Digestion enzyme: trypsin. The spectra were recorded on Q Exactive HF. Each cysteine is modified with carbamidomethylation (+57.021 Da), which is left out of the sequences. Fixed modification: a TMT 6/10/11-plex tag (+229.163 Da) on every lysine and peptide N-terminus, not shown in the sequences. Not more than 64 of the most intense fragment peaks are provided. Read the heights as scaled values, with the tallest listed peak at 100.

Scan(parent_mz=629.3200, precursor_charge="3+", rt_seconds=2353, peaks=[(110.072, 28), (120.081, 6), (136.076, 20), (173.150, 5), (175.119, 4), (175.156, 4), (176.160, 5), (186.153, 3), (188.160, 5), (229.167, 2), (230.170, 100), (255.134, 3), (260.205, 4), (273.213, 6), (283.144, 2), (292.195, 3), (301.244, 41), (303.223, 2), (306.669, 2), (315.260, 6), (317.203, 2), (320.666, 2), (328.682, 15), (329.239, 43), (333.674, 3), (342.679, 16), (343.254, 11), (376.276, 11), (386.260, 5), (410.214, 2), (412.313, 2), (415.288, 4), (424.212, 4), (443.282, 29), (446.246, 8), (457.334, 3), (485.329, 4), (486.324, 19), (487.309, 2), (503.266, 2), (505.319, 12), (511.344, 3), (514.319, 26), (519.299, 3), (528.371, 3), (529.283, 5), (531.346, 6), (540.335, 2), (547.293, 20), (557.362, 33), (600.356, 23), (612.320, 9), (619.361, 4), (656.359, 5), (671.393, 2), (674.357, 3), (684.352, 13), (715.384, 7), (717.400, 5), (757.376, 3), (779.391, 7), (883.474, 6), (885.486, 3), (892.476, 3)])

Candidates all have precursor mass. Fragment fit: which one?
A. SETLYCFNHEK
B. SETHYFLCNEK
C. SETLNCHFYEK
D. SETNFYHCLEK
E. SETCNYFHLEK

Final answer: B, SETHYFLCNEK.

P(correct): 0.90
Marked peaks: 230.170 is intact tag, 110.072 is H immonium, 136.076 is Y immonium, 547.293 is b3, 342.679 is b4(2+), 684.352 is b4, 505.319 is y2, 376.276 is y1, 446.246 is b2, 779.391 is y4, 120.081 is F immonium, 656.359 is a4, 529.283 is b3-H2O, 619.361 is y3, 424.212 is b5(2+), 519.299 is a3, 333.674 is b4-H2O(2+), 892.476 is y5, 317.203 is b1, 487.309 is y2-H2O